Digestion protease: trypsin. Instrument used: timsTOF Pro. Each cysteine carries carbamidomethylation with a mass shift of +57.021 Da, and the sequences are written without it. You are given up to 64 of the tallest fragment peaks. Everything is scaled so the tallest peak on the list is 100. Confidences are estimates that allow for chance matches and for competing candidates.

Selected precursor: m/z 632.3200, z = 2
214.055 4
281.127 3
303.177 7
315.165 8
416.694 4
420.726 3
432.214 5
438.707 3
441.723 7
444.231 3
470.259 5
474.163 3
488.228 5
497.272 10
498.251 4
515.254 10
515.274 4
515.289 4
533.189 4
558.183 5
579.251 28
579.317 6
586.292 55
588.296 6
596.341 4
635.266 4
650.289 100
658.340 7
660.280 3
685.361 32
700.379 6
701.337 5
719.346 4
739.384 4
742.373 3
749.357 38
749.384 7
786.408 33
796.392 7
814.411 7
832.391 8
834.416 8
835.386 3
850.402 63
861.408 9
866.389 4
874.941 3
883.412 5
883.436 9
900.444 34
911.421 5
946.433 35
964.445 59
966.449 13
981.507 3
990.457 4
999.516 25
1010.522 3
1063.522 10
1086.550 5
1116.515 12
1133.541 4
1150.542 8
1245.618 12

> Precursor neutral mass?
1262.625 Da, which is the difference m/z − 1.00728 multiplied by 2.

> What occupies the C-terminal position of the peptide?
R, that is, arginine.

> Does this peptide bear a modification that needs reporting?
Yes. The peptide carries the following: oxidation on M8.

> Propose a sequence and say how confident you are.
1. LSVNTVAM[+15.9949]EQR: 99%

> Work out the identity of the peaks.
303.18: y2; 315.17: int. VNT; 416.69: y7-H2O^2; 432.21: y3; 497.27: b5-H2O; 498.25: b5-NH3; 515.25: y4-CH4SO; 515.27: b5; 579.25: y4; 586.29: y5-CH4SO; 596.34: b6-H2O; 650.29: y5; 685.36: y6-CH4SO; 749.36: y6; 786.41: y7-CH4SO; 814.41: b8-H2O; 832.39: y7-H2O; 850.40: y7; 900.44: y8-CH4SO; 946.43: y8-H2O; 964.45: y8; 999.52: y9-CH4SO; 1063.52: y9; 1086.55: y10-CH4SO; 1150.54: y10